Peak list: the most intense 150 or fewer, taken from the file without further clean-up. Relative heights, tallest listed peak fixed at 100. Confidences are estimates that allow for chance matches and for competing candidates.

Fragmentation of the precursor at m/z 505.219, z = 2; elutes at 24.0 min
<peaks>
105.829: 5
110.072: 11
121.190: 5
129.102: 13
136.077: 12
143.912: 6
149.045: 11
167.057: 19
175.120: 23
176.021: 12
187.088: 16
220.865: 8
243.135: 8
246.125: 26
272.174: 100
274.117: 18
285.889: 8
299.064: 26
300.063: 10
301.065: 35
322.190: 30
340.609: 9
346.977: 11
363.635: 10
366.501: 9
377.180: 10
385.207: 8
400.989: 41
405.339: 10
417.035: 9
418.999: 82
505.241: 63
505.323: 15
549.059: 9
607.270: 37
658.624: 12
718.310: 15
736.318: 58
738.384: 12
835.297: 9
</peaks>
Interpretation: SWETESDR
Assignment confidence: strong, 95%
PTMs: none | Calculated monoisotopic mass: 1008.4149 Da | Explained intensity: 24% | From protein: Ubiquitin carboxyl-terminal hydrolase 24 (USP24, Q9UPU5) | Position in protein: 519-526 | Species: Homo sapiens | Precursor neutral mass: 1008.423 Da | Stretches of unproven order: S1-W2, T4-E5, S6-D7
Assignments:
- y1, 175.120
- a2, 246.125
- b2, 274.117
- y3, 377.180
- y5, 607.270
- y6-H2O, 718.310
- y6, 736.318
- b7, 835.297

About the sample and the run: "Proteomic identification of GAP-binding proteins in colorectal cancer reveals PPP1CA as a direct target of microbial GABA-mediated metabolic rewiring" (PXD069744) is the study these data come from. This sample is of Homo sapiens origin. Recorded for this sample: strain: RKO; material: cell lysate; health: colorectal cancer; treatment: vehicle (DMSO). Proteins were proteolysed with trypsin. Tandem mass spectra were obtained on Orbitrap Fusion Lumos by means of HCD fragmentation.